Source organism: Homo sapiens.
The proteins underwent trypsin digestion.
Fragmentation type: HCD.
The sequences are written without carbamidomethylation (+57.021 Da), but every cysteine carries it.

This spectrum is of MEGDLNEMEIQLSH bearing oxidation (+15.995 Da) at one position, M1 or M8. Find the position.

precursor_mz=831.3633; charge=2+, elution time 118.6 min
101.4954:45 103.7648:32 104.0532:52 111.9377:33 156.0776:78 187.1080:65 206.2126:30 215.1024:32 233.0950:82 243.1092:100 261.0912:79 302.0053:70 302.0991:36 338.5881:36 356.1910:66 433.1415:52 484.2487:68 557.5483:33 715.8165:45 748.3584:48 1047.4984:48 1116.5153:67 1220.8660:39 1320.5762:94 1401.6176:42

Ion evidence (b2+ at 261.0912, b4+ at 433.1415 and y9+ at 1116.5153) fits M8, not M1. M8 is the site: MEGDLNEM(+15.99)EIQLSH.

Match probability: 99%
Ion assignments: 156.08 y1+, 243.11 y2+, 356.19 y3+, 484.25 y4+, 1116.52 y9+, 1401.62 y12+, 261.09 b2+, 433.14 b4+, 233.10 a2+, 302.10 internal EGD, 104.05 immonium M